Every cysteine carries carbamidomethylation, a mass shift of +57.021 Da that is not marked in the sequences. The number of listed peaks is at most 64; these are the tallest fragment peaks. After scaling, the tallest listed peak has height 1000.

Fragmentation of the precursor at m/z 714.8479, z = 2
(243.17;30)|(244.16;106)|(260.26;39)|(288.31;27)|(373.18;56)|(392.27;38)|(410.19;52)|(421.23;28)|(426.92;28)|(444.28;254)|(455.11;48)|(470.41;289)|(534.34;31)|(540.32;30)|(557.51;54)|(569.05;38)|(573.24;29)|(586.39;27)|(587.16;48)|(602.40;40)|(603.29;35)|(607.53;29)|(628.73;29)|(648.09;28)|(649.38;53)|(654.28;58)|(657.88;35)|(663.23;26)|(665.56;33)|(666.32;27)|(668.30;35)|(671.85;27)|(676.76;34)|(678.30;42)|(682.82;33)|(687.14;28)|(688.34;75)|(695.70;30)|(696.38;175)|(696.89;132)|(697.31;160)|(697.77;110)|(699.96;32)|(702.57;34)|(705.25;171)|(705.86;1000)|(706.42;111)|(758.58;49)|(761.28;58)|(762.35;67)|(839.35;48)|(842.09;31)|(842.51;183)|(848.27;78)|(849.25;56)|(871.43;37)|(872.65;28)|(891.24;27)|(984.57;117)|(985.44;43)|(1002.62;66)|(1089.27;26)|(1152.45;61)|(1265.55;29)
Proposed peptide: QPGGSDENAEALLK
Conf.: confident, 99%
Competing matches: -
Formula: C59H97N17O24
Calculated mass: 1427.6892 Da
Explained intensity: 39%
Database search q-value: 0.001
Species: Prymnesium parvum
Precursor neutral mass: 1427.681 Da
Residues whose order the peaks leave open: Q1-S5, D6-E7, N8-A9, L13-K14
Annotation:
y2-17 243.17
y2 260.26
y3 373.18
b5-17 410.19
y4 444.28
y5 573.24
b7-17 654.28
parent-18^2 705.86
y7 758.58
b9-17 839.35
y9-18 984.57
y9 1002.62
b12-17 1152.45
b13-17 1265.55

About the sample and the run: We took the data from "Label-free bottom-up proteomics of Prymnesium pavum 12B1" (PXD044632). The sample is from Prymnesium parvum. Experimental condition: strain: 12B1; material: lyophilized cell pellet; extract: tryptic peptides (urea/SDS lysate). The digestion used trypsin. MS2 spectra: CID, acquired on Orbitrap Fusion. Fragment m/z values are accurate only to about 0.5.